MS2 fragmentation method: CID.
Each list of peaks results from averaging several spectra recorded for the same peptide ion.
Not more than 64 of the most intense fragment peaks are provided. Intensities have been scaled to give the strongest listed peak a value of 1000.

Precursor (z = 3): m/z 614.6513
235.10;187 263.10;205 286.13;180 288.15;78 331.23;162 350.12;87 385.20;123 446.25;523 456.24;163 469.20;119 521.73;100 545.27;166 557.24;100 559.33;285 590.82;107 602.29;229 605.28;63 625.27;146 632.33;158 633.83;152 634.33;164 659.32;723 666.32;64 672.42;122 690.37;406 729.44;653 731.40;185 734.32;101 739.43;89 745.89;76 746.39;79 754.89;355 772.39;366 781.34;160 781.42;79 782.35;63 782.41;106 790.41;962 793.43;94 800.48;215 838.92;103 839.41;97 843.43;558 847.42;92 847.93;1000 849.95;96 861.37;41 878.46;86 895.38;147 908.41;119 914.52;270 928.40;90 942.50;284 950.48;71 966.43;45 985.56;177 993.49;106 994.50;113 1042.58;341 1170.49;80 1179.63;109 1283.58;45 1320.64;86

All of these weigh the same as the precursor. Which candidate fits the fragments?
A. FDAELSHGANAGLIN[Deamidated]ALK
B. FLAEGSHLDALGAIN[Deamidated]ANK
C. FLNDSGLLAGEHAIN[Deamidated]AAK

A

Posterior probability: 99%
Fragment annotation: 235.10 = a2 | 263.10 = b2 | 331.23 = y3 | 446.25 = y4 | 521.73 = b10^2+ | 557.24 = b11^2+ | 559.33 = y5 | 633.83 = y13^2+ | 634.33 = y13^2+ M+1 | 672.42 = y6 | 690.37 = y14^2+ | 729.44 = y7 | 745.89 = y15-H2O^2+ | 746.39 = y15-NH3^2+ | 754.89 = y15^2+ | 781.42 = y16-H2O^2+ | 790.41 = y16^2+ | 800.48 = y8 | 838.92 = y17-H2O^2+ | 839.41 = b17-H2O^2+ | 847.93 = y17^2+ | 914.52 = y9 | 928.40 = b9 | 985.56 = y10 | 1042.58 = y11 | 1170.49 = b12 | 1179.63 = y12 | 1283.58 = b13